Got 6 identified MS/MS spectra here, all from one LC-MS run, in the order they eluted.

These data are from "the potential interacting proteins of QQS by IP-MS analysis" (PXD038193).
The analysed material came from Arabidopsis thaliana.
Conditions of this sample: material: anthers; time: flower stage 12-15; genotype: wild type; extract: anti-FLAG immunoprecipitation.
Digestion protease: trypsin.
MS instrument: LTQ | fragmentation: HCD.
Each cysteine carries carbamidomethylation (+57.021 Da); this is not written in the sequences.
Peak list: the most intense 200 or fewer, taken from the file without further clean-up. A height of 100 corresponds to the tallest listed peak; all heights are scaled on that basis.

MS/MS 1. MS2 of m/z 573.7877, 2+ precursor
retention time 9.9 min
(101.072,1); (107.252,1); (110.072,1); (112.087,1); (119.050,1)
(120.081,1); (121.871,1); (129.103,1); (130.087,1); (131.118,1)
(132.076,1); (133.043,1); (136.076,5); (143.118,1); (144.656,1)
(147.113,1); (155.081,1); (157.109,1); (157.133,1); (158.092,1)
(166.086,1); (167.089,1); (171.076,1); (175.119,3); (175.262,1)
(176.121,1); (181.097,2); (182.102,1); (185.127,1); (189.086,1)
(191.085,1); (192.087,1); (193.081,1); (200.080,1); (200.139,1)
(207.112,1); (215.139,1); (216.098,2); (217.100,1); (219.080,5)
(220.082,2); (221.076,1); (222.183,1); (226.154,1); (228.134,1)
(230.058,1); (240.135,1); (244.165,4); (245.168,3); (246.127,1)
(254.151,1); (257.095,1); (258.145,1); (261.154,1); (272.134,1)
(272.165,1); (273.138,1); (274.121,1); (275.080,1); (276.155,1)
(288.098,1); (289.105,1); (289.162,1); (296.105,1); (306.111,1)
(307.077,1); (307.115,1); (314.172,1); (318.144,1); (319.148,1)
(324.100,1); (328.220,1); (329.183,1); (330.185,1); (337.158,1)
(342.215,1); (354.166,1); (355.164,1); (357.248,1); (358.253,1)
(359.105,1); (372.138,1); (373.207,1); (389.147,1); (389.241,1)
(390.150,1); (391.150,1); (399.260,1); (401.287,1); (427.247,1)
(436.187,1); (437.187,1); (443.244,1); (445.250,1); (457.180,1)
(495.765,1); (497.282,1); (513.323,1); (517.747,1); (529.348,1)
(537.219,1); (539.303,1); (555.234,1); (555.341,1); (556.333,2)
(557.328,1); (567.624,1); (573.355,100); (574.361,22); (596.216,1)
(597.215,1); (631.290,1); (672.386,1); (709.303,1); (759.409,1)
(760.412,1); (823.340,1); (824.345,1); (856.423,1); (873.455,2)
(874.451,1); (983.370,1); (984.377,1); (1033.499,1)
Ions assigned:
| m/z | ion |
|---|---|
| 175.119 | y1 |
| 289.162 | y2 |
| 445.250 | y4 |
| 672.386 | y6 |
| 759.409 | y7 |
| 873.455 | y8 |
| 274.121 | b2 |
| 157.109 | y1-18 |
| 158.092 | y1-17 |
| 272.134 | y2-17 |
| 856.423 | y8-17 |
| 457.180 | b4-18 |
| 246.127 | a2 |
| 101.072 | immonium Q |
| 112.087 | immonium R-17 |
| 133.043 | immonium C(cam) |
| 176.121 | y1 isotope |
| 760.412 | y7 isotope |
| 874.451 | y8 isotope |
Match: ICNSVQGVNR (99%)
Modified residues: only the fixed ones | Precursor mass error: -0.3 ppm | Neutral mass: 1145.561 Da | Stretches of unproven order: I1-C2, V5-Q6, G7-V8
Apparently also in the isolation window: YCNICCEK (2+), giving y1 147.113, y2 276.155, b2 324.100, y3 436.187, y4 596.216, y5 709.303, y6 823.340, y7 983.370

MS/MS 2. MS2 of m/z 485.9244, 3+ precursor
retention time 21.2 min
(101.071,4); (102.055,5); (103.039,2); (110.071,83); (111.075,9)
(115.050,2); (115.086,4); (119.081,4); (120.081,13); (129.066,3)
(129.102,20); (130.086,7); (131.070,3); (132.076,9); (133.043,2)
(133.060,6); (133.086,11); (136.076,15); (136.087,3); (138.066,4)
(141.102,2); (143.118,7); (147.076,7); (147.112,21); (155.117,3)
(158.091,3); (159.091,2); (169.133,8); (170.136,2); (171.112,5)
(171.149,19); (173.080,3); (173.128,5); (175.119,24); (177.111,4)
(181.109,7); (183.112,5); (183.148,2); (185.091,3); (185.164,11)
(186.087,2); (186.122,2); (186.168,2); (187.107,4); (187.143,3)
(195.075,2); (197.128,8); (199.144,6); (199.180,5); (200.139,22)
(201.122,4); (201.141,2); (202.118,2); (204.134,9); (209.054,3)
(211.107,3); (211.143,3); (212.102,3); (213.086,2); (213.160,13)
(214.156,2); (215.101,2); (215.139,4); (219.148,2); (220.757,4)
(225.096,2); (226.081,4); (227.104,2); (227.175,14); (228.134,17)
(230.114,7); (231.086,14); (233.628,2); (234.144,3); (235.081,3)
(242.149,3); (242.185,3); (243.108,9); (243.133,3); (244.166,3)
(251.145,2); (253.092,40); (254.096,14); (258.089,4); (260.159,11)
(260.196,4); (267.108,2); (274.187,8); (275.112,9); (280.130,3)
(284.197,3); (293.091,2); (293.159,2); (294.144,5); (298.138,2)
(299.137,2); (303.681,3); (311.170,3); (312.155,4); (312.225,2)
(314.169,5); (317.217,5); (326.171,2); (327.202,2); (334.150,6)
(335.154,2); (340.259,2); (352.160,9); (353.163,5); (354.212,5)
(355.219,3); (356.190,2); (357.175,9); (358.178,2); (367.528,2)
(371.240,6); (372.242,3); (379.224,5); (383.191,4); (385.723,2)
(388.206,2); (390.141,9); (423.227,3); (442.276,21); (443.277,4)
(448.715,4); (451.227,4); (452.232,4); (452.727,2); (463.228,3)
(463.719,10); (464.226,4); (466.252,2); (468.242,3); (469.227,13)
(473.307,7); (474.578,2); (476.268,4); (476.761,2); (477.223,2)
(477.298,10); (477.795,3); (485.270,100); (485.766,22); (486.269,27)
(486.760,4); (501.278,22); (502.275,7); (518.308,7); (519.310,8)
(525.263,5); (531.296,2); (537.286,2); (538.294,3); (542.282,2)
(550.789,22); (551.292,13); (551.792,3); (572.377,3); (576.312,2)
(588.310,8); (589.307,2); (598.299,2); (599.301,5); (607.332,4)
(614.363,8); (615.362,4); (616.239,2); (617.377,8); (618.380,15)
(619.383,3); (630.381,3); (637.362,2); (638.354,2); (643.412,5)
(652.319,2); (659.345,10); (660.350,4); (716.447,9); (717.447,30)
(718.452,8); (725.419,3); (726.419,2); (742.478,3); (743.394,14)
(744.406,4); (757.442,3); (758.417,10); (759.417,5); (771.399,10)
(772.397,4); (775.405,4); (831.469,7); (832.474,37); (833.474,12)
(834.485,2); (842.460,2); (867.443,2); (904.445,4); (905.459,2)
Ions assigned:
| m/z | ion |
|---|---|
| 147.112 | y1 |
| 234.144 | y2 |
| 525.263 | y4 |
| 638.354 | y5 |
| 775.405 | y6 |
| 388.206 | y6(2+) |
| 904.445 | y7 |
| 452.727 | y7(2+) |
| 550.789 | y9(2+) |
| 367.528 | y9(3+) |
| 607.332 | y10(2+) |
| 243.108 | b2 |
| 356.190 | b3 |
| 466.252 | b8(2+) |
| 129.102 | y1-18 |
| 130.086 | y1-17 |
| 542.282 | y9-17(2+) |
| 225.096 | b2-18 |
| 226.081 | b2-17 |
| 101.071 | immonium Q |
| 102.055 | immonium E |
| 110.071 | immonium H |
| 136.076 | immonium Y |
| 111.075 | immonium H isotope |
| 551.292 | y9(2+) isotope |
| 551.792 | y9(2+) 2nd isotope |
Match: NQIPVEHIYQSK (99%)
Modified residues: none | Precursor mass error: -0.3 ppm | Neutral mass: 1454.751 Da | Stretches of unproven order: N1-Q2, P4-V5, Y9-Q10
Apparently also in the isolation window: HDVVFPVR (2+), giving y1 175.119, b2 253.092, y2 274.187, b3 352.160, y3 371.240, b4 451.227, y4 518.308, b5 598.299, y5 617.377, y6 716.447, y7 831.469

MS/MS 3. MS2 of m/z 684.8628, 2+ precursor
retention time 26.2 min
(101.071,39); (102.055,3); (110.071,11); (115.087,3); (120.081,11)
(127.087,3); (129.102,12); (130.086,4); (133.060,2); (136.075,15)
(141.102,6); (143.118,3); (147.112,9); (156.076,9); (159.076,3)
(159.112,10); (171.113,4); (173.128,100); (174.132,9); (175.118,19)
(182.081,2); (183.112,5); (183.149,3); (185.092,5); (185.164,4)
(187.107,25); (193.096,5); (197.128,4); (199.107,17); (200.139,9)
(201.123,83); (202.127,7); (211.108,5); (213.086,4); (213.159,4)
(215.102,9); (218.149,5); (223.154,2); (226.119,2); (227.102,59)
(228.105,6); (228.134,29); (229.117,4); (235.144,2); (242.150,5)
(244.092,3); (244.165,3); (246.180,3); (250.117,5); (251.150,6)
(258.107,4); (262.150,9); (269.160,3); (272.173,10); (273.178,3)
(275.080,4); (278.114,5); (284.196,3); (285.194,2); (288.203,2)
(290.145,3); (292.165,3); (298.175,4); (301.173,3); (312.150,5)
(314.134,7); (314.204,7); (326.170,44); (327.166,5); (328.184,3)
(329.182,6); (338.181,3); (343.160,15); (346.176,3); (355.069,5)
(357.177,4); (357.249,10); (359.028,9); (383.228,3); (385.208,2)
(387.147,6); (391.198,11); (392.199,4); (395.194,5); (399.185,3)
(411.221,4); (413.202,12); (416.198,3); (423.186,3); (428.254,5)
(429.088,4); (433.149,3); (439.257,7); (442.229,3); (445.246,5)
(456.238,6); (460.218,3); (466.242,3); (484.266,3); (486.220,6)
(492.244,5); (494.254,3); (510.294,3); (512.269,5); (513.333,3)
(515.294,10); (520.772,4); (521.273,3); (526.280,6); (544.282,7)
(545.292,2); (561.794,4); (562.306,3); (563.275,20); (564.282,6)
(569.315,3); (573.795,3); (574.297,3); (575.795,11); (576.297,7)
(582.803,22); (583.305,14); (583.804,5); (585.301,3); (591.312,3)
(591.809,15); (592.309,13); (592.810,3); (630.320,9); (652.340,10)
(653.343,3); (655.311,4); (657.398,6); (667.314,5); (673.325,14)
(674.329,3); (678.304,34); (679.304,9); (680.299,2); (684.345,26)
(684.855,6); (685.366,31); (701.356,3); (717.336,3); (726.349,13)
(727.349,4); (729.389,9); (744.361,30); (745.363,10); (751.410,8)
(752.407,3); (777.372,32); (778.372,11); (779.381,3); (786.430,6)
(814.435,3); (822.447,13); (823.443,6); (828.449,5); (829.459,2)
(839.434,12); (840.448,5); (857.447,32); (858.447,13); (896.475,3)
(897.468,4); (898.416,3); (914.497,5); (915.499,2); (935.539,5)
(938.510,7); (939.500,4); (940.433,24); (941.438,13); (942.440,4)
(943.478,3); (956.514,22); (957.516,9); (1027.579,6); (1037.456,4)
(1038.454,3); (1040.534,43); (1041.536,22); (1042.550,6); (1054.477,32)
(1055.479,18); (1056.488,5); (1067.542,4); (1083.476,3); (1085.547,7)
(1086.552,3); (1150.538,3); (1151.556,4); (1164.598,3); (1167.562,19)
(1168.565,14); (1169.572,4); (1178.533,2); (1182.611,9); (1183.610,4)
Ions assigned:
| m/z | ion |
|---|---|
| 175.118 | y1 |
| 272.173 | y2 |
| 428.254 | y4 |
| 515.294 | y5 |
| 630.320 | y6 |
| 729.389 | y7 |
| 828.449 | y8 |
| 943.478 | y9 |
| 1040.534 | y10 |
| 520.772 | y10(2+) |
| 201.123 | b2 |
| 329.182 | b3 |
| 1151.556 | y11-17 |
| 575.795 | y11-18(2+) |
| 183.112 | b2-18 |
| 312.150 | b3-17 |
| 173.128 | a2 |
| 684.855 | p(2+) |
| 411.221 | internal PDVV |
| 101.071 | immonium Q |
| 174.132 | a2 isotope |
| 202.127 | b2 isotope |
| 273.178 | y2 isotope |
| 521.273 | y10(2+) isotope |
| 576.297 | y11-18(2+) isotope |
| 829.459 | y8 isotope |
| 1041.536 | y10 isotope |
Match: SLQPDVVDSGVPR (99%)
Modified residues: none | Precursor mass error: +4.8 ppm | Neutral mass: 1367.711 Da | Stretches of unproven order: S1-L2, G10-V11
Apparently also in the isolation window: SANCLAVSVQYR (2+), giving b2 159.076, y2 338.181, b4 433.149, y3 466.242, y5 652.340, y6 751.410, y7 822.447

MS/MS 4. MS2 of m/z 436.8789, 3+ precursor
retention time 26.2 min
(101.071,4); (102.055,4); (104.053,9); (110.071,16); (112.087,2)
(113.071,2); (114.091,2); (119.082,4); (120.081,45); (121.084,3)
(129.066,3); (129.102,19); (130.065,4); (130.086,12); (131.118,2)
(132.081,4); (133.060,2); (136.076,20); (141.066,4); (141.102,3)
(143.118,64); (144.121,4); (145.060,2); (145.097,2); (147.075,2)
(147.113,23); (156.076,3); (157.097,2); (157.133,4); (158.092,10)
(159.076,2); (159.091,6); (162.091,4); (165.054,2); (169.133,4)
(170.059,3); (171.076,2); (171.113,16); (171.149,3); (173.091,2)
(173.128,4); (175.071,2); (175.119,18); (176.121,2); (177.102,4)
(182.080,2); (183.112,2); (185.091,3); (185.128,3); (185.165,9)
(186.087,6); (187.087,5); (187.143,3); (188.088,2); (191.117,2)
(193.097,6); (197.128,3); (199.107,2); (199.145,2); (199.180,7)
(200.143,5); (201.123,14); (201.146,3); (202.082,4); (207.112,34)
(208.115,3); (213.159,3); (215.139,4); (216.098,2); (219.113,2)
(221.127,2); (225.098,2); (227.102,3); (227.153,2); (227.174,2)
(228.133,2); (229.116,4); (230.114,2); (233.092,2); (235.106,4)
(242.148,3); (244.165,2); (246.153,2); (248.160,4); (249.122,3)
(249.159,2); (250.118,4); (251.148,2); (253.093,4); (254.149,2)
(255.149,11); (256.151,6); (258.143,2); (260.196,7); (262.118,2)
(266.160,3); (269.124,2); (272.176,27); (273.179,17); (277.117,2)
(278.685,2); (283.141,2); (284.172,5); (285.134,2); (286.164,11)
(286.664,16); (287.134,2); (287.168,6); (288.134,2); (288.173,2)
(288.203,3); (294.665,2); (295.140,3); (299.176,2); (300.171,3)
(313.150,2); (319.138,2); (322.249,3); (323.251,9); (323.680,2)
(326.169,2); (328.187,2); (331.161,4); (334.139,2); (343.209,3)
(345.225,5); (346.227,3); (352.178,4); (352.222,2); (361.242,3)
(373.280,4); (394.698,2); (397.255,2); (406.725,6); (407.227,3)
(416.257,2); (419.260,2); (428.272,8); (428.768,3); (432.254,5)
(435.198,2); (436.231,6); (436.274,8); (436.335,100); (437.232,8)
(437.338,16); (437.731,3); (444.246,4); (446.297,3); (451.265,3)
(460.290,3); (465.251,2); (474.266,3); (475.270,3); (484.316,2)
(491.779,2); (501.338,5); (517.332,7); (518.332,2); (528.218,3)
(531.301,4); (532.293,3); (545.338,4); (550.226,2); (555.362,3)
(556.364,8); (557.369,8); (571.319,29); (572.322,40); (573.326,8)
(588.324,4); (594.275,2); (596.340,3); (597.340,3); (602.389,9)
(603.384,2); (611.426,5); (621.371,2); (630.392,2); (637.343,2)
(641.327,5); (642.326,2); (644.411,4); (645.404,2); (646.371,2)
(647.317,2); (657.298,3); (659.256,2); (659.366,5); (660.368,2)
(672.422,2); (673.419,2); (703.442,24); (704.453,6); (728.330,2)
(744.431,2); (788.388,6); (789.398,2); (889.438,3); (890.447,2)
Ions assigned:
| m/z | ion |
|---|---|
| 147.113 | y1 |
| 284.172 | y2 |
| 397.255 | y3 |
| 641.327 | y5 |
| 788.388 | y6 |
| 394.698 | y6(2+) |
| 889.438 | y7 |
| 235.106 | b2 |
| 129.102 | y1-18 |
| 130.086 | y1-17 |
| 266.160 | y2-18 |
| 207.112 | a2 |
| 102.055 | immonium E |
| 110.071 | immonium H |
| 120.081 | immonium F |
| 121.084 | immonium F isotope |
| 208.115 | a2 isotope |
| 642.326 | y5 isotope |
| 890.447 | y7 isotope |
Match: SFNATFDEIHK (98%)
Modified residues: none | Precursor mass error: +0.2 ppm | Neutral mass: 1307.615 Da | Stretches of unproven order: S1-F2, N3-A4, D7-E8

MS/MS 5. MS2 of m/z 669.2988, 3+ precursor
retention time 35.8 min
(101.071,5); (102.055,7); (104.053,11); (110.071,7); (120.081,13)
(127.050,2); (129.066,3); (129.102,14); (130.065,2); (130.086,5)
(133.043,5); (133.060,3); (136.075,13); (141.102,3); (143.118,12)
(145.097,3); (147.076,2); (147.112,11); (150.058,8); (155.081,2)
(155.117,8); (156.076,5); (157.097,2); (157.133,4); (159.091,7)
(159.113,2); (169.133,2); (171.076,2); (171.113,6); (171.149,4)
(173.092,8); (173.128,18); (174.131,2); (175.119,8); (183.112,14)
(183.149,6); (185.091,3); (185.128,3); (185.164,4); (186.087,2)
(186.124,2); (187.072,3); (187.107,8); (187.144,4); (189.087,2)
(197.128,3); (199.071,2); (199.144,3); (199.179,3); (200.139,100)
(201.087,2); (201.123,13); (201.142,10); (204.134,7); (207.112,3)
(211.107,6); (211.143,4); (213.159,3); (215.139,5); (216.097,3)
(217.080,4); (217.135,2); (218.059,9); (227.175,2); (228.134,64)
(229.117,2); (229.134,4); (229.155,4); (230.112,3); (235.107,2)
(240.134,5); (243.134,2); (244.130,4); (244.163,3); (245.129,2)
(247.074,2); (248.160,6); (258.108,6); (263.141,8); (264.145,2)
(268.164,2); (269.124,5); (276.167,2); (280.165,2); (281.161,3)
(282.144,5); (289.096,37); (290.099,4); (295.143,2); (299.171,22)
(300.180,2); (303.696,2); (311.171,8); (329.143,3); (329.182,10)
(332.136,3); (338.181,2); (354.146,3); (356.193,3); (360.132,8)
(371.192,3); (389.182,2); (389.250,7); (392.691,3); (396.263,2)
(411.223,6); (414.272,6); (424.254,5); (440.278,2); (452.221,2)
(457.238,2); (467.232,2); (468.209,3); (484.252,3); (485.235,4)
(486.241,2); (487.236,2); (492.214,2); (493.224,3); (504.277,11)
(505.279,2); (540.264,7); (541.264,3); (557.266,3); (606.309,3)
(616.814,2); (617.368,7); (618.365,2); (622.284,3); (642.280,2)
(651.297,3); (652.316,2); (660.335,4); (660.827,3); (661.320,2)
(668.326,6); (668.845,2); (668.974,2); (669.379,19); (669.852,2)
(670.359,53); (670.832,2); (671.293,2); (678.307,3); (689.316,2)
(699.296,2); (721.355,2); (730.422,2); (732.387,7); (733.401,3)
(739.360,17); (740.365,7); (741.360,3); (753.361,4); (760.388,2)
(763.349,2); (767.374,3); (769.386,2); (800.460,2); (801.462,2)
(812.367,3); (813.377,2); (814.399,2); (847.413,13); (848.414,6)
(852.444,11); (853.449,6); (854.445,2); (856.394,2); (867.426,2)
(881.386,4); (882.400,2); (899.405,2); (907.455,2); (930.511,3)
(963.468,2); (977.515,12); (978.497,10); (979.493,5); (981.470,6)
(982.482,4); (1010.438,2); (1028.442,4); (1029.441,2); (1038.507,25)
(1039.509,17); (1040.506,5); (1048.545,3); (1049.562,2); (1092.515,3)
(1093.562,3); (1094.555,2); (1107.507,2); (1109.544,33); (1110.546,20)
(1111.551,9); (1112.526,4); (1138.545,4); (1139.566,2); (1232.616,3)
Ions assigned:
| m/z | ion |
|---|---|
| 175.119 | y1 |
| 276.167 | y2 |
| 389.250 | y3 |
| 504.277 | y4 |
| 732.387 | y6 |
| 847.413 | y7 |
| 171.113 | b2 |
| 228.134 | b3 |
| 452.221 | b5 |
| 812.367 | b8 |
| 899.405 | b9 |
| 1028.442 | b10 |
| 186.124 | y3-18(2+) |
| 244.130 | y4-17(2+) |
| 300.180 | y5-18(2+) |
| 689.316 | y12-17(2+) |
| 881.386 | b9-18 |
| 1010.438 | b10-18 |
| 143.118 | a2 |
| 200.139 | a3 |
| 102.055 | immonium E |
| 104.053 | immonium M |
| 110.071 | immonium H |
| 133.043 | immonium C(cam) |
| 201.142 | a3 isotope |
| 505.279 | y4 isotope |
| 813.377 | b8 isotope |
| 848.414 | y7 isotope |
| 1029.441 | b10 isotope |
Match: AVGSHCSLSEMDDLDLTR (90%)
Modified residues: only the fixed ones | Precursor mass error: -6.7 ppm | Neutral mass: 2004.875 Da | Stretches of unproven order: A1-V2, S4-H5, C6-L8, D13-L14
Apparently also in the isolation window: NLAGEIAQEYTK (2+), giving y1 147.112, y2 248.160, b3 299.171, b4 356.193, y3 411.223, b5 485.235, y4 540.264, y5 668.326, y6 739.360, y7 852.444, y9 1038.507, y10 1109.544

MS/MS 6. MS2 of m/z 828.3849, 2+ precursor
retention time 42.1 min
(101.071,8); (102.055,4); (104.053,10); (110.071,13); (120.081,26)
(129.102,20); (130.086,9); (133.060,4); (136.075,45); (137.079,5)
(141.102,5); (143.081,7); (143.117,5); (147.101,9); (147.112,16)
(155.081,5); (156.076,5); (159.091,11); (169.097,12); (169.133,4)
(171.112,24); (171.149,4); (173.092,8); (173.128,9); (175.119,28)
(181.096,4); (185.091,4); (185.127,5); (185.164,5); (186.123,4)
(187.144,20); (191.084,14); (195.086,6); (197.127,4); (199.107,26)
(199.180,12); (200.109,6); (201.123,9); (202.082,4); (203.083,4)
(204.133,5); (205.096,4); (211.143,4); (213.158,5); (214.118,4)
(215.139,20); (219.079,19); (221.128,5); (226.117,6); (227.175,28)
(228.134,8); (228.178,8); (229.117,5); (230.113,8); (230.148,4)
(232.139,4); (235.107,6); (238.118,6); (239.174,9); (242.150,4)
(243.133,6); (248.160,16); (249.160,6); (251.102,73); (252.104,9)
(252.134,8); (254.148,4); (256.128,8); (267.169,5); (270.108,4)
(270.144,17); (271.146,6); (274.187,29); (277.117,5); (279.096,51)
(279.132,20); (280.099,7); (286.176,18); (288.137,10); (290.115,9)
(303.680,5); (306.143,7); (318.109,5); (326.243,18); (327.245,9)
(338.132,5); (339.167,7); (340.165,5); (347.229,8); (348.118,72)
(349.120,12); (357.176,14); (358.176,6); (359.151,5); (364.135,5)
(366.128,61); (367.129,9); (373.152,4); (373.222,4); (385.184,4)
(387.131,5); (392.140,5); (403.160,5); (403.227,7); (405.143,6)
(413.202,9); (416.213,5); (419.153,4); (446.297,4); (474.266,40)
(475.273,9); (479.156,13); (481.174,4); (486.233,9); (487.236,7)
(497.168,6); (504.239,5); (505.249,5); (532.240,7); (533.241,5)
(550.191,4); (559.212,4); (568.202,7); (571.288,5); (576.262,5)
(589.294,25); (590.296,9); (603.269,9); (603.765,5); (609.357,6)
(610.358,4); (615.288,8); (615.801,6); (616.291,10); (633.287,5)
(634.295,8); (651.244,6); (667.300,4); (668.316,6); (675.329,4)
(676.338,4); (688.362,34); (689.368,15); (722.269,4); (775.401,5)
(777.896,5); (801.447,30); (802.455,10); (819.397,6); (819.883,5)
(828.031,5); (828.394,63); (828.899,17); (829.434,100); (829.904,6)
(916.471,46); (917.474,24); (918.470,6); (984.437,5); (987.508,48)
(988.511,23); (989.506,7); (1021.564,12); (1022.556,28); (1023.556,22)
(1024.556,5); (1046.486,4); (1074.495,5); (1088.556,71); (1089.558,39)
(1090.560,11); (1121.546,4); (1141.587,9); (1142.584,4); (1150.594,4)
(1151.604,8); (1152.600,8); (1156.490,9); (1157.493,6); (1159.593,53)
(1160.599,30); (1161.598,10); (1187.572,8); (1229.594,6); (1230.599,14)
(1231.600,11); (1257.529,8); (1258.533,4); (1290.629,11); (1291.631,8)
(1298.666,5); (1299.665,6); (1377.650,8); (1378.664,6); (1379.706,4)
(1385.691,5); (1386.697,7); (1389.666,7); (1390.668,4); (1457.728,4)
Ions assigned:
| m/z | ion |
|---|---|
| 175.119 | y1 |
| 274.187 | y2 |
| 403.227 | y3 |
| 474.266 | y4 |
| 589.294 | y5 |
| 688.362 | y6 |
| 801.447 | y7 |
| 916.471 | y8 |
| 987.508 | y9 |
| 1088.556 | y10 |
| 1159.593 | y11 |
| 1290.629 | y12 |
| 1377.650 | y13 |
| 279.096 | b2 |
| 366.128 | b3 |
| 497.168 | b4 |
| 568.202 | b5 |
| 571.288 | y5-18 |
| 1141.587 | y11-18 |
| 348.118 | b3-18 |
| 479.156 | b4-18 |
| 550.191 | b5-18 |
| 651.244 | b6-18 |
| 251.102 | a2 |
| 338.132 | a3 |
| 155.081 | internal AT-18 |
| 173.092 | internal AT |
| 185.164 | internal IV-28 |
| 191.084 | internal SM-28 |
| 201.123 | internal DI-28 |
| 203.083 | internal MA |
| 213.158 | internal IV |
| 219.079 | internal SM |
| 229.117 | internal DI |
| 290.115 | internal SMA |
| 102.055 | immonium E |
| 104.053 | immonium M |
| 136.075 | immonium Y |
| 137.079 | immonium Y isotope |
| 252.104 | a2 isotope |
| 280.099 | b2 isotope |
| 349.120 | b3-18 isotope |
| 367.129 | b3 isotope |
| 475.273 | y4 isotope |
| 590.296 | y5 isotope |
| 689.368 | y6 isotope |
| 802.455 | y7 isotope |
| 917.474 | y8 isotope |
| 918.470 | y8 2nd isotope |
| 988.511 | y9 isotope |
| 989.506 | y9 2nd isotope |
| 1089.558 | y10 isotope |
| 1090.560 | y10 2nd isotope |
| 1142.584 | y11-18 isotope |
| 1160.599 | y11 isotope |
| 1161.598 | y11 2nd isotope |
| 1291.631 | y12 isotope |
| 1378.664 | y13 isotope |
Match: DYSMATADIVDAEVR (99%)
Modified residues: none | Precursor mass error: +2.7 ppm | Neutral mass: 1654.755 Da | Stretches of unproven order: D1-Y2
Apparently also in the isolation window: TPASFEPSIDYVVTK (2+), giving y1 147.112, b2 199.107, y2 248.160, b3 270.144, y3 347.229, b4 357.176, y4 446.297, y5 609.357, b6 633.287, y10 1150.594